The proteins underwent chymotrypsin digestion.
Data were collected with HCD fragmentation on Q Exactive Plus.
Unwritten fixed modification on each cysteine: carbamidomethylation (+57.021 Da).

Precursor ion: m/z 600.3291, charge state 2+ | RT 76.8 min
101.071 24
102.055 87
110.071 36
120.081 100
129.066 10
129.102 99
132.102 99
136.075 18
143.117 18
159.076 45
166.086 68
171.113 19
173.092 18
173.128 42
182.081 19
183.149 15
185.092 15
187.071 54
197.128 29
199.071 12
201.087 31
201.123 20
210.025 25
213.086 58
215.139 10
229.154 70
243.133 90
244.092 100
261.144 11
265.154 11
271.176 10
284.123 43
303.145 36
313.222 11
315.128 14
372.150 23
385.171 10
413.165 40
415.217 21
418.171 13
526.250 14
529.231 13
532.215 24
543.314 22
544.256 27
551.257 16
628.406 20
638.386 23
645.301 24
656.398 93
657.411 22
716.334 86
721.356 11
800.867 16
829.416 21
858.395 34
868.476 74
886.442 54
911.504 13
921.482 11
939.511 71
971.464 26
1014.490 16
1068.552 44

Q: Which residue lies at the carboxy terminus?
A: Leucine or isoleucine [L/I].

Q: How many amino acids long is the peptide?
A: Number of residues: 11.

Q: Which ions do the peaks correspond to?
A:
y1 132.10
y2 261.14
y5 544.26
b3 313.22
b5 543.31
b6 656.40
b8 868.48
b9 939.51
b10 1068.55
y2-18 243.13
y5-18 526.25
b6-18 638.39
a6 628.41
int. PDA 284.12
int. PDAE 413.17
int. LATE 415.22
imm. E 102.06

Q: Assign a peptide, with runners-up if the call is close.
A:
1. KLATELPDAEL (prob. 0.99)

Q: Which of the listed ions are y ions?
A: y1, y2 and y5.